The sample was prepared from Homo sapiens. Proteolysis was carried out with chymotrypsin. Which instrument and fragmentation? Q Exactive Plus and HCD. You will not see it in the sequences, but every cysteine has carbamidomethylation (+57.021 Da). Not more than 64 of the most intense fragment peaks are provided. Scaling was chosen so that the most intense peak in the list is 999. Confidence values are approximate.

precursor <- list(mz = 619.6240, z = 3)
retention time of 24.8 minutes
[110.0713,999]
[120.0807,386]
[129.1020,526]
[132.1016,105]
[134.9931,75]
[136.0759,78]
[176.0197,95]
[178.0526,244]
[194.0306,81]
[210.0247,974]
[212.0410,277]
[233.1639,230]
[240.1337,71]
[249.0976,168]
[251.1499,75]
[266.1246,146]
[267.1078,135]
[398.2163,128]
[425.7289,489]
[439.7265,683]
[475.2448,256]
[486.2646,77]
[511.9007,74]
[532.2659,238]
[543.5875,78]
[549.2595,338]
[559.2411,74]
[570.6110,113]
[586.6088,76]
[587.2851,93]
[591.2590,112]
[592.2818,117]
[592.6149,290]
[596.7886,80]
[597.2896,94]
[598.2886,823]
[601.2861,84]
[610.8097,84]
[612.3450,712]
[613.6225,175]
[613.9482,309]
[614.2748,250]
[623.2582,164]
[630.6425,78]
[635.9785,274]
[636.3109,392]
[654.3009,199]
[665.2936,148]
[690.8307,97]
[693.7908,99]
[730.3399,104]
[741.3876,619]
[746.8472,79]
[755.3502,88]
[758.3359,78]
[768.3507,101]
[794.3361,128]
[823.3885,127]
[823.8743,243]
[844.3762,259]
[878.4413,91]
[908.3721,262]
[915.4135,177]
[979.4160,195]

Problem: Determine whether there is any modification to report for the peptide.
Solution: Yes, the following: oxidation on M15.

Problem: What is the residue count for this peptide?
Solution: Peptide length = 15 residues.

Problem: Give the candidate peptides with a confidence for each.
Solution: LRNIDEHANEDVERM[+15.9949]
Match confidence: secure

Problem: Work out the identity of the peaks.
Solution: 110.0713 is imm(H); 439.7265 is b7++; 475.2448 is b8++; 486.2646 is y4-CH4SO; 532.2659 is b9++; 591.2590 is y10-CH4SO++; 596.7886 is b10++; 597.2896 is b10++ isotope; 598.2886 is p-CH4SO+++; 612.3450 is b5; 613.6225 is p-H2O+++; 613.9482 is p-NH3+++; 623.2582 is y10++; 654.3009 is b11++; 665.2936 is y5; 730.3399 is y6-CH4SO; 741.3876 is b6; 768.3507 is b13++; 794.3361 is y6; 844.3762 is y7-CH4SO; 878.4413 is b7; 908.3721 is y7; 915.4135 is y8-CH4SO; 979.4160 is y8